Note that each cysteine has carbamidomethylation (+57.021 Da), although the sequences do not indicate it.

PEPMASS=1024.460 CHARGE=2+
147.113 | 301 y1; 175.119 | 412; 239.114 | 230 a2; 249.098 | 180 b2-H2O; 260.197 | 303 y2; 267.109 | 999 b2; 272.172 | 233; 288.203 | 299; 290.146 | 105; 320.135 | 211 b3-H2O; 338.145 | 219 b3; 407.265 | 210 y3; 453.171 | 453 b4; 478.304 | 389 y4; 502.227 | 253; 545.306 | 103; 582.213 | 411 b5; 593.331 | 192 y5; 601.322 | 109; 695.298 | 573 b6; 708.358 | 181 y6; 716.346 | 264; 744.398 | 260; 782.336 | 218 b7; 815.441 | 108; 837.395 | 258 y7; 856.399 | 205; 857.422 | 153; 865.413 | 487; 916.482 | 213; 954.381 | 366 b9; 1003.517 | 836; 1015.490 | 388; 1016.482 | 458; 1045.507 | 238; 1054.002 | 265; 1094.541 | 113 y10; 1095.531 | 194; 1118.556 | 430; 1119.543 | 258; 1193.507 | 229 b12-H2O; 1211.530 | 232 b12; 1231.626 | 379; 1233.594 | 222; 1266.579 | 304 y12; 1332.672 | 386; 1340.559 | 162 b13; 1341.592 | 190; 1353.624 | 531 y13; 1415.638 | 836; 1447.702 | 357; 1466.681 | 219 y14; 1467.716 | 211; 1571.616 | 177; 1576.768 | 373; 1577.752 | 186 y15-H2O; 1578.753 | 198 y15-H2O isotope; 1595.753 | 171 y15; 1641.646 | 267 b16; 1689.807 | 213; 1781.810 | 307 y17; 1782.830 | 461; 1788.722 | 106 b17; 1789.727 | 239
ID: HEADELSGDASVEDDAFIK
Match confidence: 99%
Modified residues: none | Explained intensity: 46% | Backbone bonds with an ion: 14 of 18 | Protein: SAFB-like transcription modulator (SLTM, Q9NWH9) | Residues: 87-105 | Species: Homo sapiens | Stretches of unproven order: H1-E2, G8-D9, A10-V12

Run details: Origin (species): Homo sapiens. Sample conditions: material: peripheral blood mononuclear cell nuclear extract; treatment: none (nuclear proteome); extract: nuclear extract, FASP digest; method: label-free, SAX fractionation; fraction: SAX pH 3. Digest: trypsin. The fragmentation method was HCD.